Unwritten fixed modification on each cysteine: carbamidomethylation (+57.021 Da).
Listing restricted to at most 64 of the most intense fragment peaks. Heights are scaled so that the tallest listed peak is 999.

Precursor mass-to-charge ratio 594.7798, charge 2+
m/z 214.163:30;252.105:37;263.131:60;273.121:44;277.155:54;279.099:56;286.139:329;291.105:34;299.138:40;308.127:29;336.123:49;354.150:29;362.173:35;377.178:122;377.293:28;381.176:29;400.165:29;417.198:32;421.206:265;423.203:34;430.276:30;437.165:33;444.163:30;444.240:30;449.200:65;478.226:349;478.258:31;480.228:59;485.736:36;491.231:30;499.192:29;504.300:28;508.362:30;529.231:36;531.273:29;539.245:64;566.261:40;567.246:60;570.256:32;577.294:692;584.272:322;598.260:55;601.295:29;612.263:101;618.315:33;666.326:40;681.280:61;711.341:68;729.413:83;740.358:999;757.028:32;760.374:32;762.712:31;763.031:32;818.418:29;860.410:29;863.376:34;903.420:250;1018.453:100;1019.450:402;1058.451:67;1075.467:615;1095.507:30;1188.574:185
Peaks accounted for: y3 at 377.178, y4 at 478.226, y5 at 577.294, y6 at 740.358, y7 at 903.420, y8 at 1018.453, y9 at 1075.467, b3 at 286.139, b4 at 449.200, b5 at 612.263, b6 at 711.341, y2-NH3 at 273.121, y6-NH3^2 at 362.173, y9-NH3 at 1058.451, y9-H2O^2 at 529.231, a4 at 421.206, a5 at 584.272, int. DY at 279.099
Assignment: IGDYYVTSDR, probability 0.99
PTMs: none
Chemical formula: C52H77N13O19
Theoretical neutral mass: 1187.5459 Da
Precursor mass error: -0.7 ppm
Bonds covered: 7 of 9
From protein: Type I restriction-modification system specificity subunit (CCNA_00657, A0A0H3C7H7)
Location: 287-296
Species: Caulobacter vibrioides
Stretches of unproven order: S8-R10

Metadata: Taxon: Caulobacter vibrioides NA1000. Conditions of this sample: strain: NA1000; material: whole cells. The enzyme used for digestion was trypsin. The spectra were recorded on timsTOF Pro.